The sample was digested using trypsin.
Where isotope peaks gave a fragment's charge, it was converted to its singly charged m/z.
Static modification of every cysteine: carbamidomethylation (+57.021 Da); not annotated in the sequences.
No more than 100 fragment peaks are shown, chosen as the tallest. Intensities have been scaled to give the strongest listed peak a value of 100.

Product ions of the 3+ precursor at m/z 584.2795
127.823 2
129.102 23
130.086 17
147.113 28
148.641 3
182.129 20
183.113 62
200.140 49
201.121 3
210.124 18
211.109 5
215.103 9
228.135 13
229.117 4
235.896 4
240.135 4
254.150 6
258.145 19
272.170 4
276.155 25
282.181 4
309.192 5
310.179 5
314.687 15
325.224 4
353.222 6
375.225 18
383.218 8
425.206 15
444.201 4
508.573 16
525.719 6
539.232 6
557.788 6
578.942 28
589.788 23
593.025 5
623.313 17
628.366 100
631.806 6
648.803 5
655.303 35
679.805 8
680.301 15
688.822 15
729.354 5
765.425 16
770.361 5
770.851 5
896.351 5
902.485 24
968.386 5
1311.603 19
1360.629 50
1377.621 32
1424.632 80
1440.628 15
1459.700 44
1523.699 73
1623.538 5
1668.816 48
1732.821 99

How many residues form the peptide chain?
The peptide is 15 residues long.

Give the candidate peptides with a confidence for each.
QVVDMM(+15.99)EHHPGVVEK
Confidence: highly likely

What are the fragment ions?
y1 147.113, y2 276.155, y3 375.225, y6 628.366, y6²⁺ 314.687, y7 765.425, y7²⁺ 383.218, y8 902.485, y10²⁺ 589.788, y11²⁺ 655.303, y12 1424.632, y13 1523.699, y13³⁺ 508.573, b2 228.135, y1-H2O 129.102, y1-NH3 130.086, y2-H2O 258.145, y10-CH4SO²⁺ 557.788, y12-CH4SO 1360.629, y13-CH4SO 1459.700, b2-H2O 210.124, b2-NH3 211.109, b3-H2O 309.192, b3-NH3 310.179, b4-NH3 425.206, b12-H2O²⁺ 679.805, b12-NH3²⁺ 680.301, a2 200.140, int. VD 215.103, int. VE 229.117, int. PGV 254.150